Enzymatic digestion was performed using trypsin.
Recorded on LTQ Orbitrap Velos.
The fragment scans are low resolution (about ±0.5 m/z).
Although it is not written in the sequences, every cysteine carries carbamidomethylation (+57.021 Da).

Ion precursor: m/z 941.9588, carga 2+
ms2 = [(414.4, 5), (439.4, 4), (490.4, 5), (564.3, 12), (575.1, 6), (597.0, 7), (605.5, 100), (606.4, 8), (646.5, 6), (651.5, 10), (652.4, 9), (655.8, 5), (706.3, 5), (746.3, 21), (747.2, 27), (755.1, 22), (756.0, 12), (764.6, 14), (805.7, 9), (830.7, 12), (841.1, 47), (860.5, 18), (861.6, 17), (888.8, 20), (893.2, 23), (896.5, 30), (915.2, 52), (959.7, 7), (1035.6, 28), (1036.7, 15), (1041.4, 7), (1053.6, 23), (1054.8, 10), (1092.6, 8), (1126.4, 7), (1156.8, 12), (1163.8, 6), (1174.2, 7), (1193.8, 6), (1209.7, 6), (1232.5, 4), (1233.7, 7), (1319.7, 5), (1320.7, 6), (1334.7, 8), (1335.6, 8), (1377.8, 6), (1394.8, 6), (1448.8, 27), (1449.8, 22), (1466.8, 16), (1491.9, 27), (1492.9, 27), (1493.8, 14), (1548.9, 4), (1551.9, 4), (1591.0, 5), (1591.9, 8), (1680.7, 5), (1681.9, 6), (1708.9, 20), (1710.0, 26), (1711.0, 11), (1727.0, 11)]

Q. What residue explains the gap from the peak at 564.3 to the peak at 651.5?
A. They sit 87.2 apart, and that matches serine (S) (residue mass 87.0).

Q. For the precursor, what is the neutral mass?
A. Computed: 1881.903 Da. Method: (m/z − 1.00728) × 2.

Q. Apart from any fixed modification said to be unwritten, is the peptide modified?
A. The answer is no.

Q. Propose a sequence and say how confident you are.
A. FQVPSDRECLSFLER [almost certain]

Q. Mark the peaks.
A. 564.3 = y4; 605.5 = y9²⁺; 646.5 = a6; 651.5 = y5; 755.1 = y12²⁺; 764.6 = y6; 830.7 = b7; 959.7 = b8; 1035.6 = y8-H2O; 1036.7 = y8-H2O 13C; 1053.6 = y8; 1054.8 = y8 13C; 1209.7 = y9; 1232.5 = b10; 1319.7 = b11; 1394.8 = y11-NH3; 1448.8 = b12-H2O; 1466.8 = b12; 1491.9 = y12-NH3; 1492.9 = y12-NH3 13C; 1551.9 = a13; 1591.0 = y13-NH3; 1708.9 = b14; 1710.0 = b14 13C

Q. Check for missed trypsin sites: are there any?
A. 1 altogether: after R7.